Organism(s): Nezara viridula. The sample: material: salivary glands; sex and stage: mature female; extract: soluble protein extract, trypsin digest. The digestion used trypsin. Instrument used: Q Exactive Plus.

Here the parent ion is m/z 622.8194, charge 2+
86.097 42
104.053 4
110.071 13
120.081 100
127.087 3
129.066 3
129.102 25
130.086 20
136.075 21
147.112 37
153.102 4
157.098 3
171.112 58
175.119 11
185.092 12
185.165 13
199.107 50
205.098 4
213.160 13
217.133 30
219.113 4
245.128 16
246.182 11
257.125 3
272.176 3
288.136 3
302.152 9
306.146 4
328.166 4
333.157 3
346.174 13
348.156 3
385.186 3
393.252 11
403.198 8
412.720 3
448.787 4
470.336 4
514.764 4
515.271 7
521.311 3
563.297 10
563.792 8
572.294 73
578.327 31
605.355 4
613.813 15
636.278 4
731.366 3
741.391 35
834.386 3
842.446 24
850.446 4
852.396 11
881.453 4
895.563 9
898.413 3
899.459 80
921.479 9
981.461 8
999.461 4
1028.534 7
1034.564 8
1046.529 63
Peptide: TPFGTYGGAFVK
Assignment confidence: secure, 99%
Formula: C60H85N13O16; Calculated monoisotopic mass: 1243.6237 Da; Mass error: +0.4 ppm; Explained intensity: 82%; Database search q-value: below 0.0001
Ions assigned:
86.097 42 none
104.053 4 none
110.071 13 none
120.081 100 imm F
127.087 3 none
129.066 3 int GA
129.102 25 y1-H2O
130.086 20 y1-NH3
136.075 21 imm Y
147.112 37 y1
153.102 4 none
157.098 3 none
171.112 58 a2
175.119 11 none
185.092 12 none
185.165 13 none
199.107 50 b2
205.098 4 int FG
213.160 13 none
217.133 30 int PF-CO
219.113 4 int AF
245.128 16 int PF
246.182 11 y2
257.125 3 none
272.176 3 none
288.136 3 int FGT-H2O
302.152 9 int PFG
306.146 4 int FGT
328.166 4 b3-H2O
333.157 3 int GGAF
346.174 13 b3
348.156 3 none
385.186 3 b4-H2O
393.252 11 y3
403.198 8 b4
412.720 3 y8-H2O++
448.787 4 none
470.336 4 none
514.764 4 y10-H2O++
515.271 7 none
521.311 3 y5
563.297 10 y11-H2O++
563.792 8 y11-NH3++
572.294 73 y11++
578.327 31 y6
605.355 4 none
613.813 15 p-H2O++
636.278 4 none
731.366 3 none
741.391 35 y7
834.386 3 b9-H2O
842.446 24 y8
850.446 4 none
852.396 11 b9
881.453 4 y9-H2O
895.563 9 none
898.413 3 none
899.459 80 y9
921.479 9 none
981.461 8 b10-H2O
999.461 4 b10
1028.534 7 y10-H2O
1034.564 8 none
1046.529 63 y10